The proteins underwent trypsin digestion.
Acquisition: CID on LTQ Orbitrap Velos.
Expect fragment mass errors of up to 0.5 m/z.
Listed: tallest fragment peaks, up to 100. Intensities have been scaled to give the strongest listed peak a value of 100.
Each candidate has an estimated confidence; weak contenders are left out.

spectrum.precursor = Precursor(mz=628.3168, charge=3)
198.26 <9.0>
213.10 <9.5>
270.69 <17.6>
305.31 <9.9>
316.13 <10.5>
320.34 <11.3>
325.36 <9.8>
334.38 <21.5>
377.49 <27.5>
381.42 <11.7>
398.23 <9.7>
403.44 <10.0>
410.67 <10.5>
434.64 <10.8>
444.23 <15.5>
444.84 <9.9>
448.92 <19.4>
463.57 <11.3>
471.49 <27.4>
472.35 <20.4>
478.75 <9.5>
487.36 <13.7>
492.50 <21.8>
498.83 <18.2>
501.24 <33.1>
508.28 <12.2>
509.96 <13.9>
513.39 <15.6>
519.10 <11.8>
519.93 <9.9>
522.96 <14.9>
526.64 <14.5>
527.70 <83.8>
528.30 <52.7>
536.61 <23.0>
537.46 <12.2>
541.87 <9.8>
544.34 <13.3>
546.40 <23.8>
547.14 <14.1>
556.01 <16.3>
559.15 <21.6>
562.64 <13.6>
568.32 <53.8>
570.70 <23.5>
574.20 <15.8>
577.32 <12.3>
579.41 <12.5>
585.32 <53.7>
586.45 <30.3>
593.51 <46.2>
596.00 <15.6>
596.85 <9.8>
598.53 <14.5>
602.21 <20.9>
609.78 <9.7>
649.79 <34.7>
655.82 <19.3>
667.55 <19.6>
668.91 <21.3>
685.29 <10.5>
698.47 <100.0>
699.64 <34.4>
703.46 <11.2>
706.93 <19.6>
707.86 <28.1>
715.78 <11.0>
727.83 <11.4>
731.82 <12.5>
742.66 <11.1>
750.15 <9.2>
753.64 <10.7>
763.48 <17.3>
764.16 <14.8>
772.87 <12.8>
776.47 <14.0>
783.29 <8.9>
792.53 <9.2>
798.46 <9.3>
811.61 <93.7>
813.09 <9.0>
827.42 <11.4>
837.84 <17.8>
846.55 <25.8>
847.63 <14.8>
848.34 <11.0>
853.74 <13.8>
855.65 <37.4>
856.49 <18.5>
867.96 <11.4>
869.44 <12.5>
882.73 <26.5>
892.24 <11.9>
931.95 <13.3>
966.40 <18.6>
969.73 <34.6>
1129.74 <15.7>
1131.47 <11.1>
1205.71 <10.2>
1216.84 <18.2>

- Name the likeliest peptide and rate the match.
  1) NRC[Carbamidomethyl]HVSC[Carbamidomethyl]SALLNPNLK - confident

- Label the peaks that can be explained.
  {"y4+": 471.49, "y5+": 585.32, "y6+": 698.47, "y7+": 811.61, "y8+": 882.73, "y9+": 969.73, "y10+": 1129.74, "y11+": 1216.84, "b4+": 568.32, "b5+": 667.55, "b5++": 334.38, "b8++": 501.24, "b10++": 593.51, "b11++": 649.79, "b12++": 706.93, "y6+ isotope": 699.64}

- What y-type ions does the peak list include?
  y4, y5, y6, y7, y8, y9, y10 and y11.